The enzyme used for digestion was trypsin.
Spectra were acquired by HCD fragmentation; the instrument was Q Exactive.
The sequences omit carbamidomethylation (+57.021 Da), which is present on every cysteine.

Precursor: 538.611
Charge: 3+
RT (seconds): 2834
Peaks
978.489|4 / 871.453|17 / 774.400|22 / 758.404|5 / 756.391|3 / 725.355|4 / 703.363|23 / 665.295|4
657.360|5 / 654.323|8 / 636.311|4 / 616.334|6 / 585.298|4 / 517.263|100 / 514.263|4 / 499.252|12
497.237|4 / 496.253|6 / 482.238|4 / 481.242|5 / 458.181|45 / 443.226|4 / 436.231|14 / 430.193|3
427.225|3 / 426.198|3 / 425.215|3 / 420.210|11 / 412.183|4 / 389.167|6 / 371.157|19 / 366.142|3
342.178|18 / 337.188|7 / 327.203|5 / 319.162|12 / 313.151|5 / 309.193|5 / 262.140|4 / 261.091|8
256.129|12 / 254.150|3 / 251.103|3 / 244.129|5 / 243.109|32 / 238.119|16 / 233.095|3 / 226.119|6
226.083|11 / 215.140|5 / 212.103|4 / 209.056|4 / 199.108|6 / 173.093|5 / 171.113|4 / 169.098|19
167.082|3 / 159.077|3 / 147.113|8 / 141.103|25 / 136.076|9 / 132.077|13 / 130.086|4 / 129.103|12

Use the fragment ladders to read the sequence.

Precursor neutral mass is 1612.811 Da (m/z 538.611, charge state 3+).

y series, read from the C-terminus, beginning at water plus a proton (19.018):
y1 147.113: +128.095 = K
y2 262.140: +115.027 = D
y3 319.162: +57.022 = G
y4 420.210: +101.048 = T
y5 517.263: +97.053 = P
y6 616.334: +99.071 = V
y7 703.363: +87.029 = S
y8 774.400: +71.037 = A
y9 871.453: +97.053 = P
MH+ - last y ion: 742.37 = unidentified residues

Reading from the N-terminal end, the b series starts at a proton (1.007):
b2 243.109: +242.102 = a gap (could be N + Q, in either order)
b3 342.178: +99.069 = V
b4 443.226: +101.048 = T
b5 514.263: +71.037 = A
b6 585.298: +71.035 = A

b 585.298 plus y 871.453 differs from the neutral mass plus two protons by 158.07 = a gap (could be A + S, or G + T, in either order)

Reading, N- to C-terminus: [242.102]VTAA[158.07]PASVPTGDK (unresolved stretches are given as masses).

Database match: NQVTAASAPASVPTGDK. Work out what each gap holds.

- NQ: calculated 242.102, observed 242.102
- SA: calculated 158.069, observed 158.07
Total: 1612.806 Da calculated, 1612.811 Da from the precursor.

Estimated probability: 99%
Matched peaks: y_1 147.11, y_2 262.14, y_3 319.16, y_4 420.21, y_5 517.26, y_6 616.33, y_7 703.36, y_8 774.40, y_9 871.45, y_9^2+ 436.23, b_2 243.11, b_3 342.18, b_4 443.23, b_5 514.26, b_6 585.30, y_1-H2O 129.10, y_1-NH3 130.09, y_2-H2O 244.13, y_5-H2O 499.25, y_8-H2O 756.39, y_9-H2O^2+ 427.23, b_2-NH3 226.08, b_4-H2O 425.22, b_4-NH3 426.20, b_5-H2O 496.25, b_5-NH3 497.24, b_7-H2O 654.32, b_8-H2O 725.36, int AP-CO 141.10, int AS 159.08, int AP 169.10, int PT-CO 171.11, int TA 173.09, int PT 199.11, int SAP-H2O 238.12, int SAP 256.13, int PTGD 371.16